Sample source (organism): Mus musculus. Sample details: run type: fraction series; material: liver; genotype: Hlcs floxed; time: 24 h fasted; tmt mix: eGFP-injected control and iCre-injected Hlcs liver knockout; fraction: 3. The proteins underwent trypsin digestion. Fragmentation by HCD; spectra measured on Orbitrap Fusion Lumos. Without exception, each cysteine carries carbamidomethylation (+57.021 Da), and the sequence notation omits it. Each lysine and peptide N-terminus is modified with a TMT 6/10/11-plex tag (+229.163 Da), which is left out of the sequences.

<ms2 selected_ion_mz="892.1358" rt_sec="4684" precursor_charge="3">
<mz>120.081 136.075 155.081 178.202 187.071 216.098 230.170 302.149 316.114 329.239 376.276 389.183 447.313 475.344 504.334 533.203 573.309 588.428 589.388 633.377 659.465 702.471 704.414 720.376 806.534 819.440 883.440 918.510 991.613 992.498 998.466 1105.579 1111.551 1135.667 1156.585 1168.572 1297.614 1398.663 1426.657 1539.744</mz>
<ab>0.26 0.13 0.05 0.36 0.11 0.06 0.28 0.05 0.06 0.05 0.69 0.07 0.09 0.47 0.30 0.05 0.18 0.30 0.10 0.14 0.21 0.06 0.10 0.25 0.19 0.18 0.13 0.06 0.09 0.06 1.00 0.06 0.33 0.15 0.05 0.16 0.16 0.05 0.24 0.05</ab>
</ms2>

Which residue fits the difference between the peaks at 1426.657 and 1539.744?
Delta = 113.087; match: leucine or isoleucine (L/I) (residue mass 113.084).

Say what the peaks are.
120.081 → Imm-F
136.075 → Imm-Y
187.071 → int GE
230.170 → intact tag
316.114 → int GEE
329.239 → b1
376.276 → y1
475.344 → y2
573.309 → b3
588.428 → y3
659.465 → y4
720.376 → b4
806.534 → y5
883.440 → b5
991.613 → y7
998.466 → b6
1111.551 → b7
1135.667 → y9
1168.572 → b8
1297.614 → b9
1398.663 → a10
1426.657 → b10
1539.744 → b11

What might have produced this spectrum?
VEDFYDIGEELGSGQFAIVK, almost certain

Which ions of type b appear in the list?
b1, b3, b4, b5, b6, b7, b8, b9, b10 and b11.

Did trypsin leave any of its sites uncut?
No.

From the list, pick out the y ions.
y1, y2, y3, y4, y5, y7 and y9.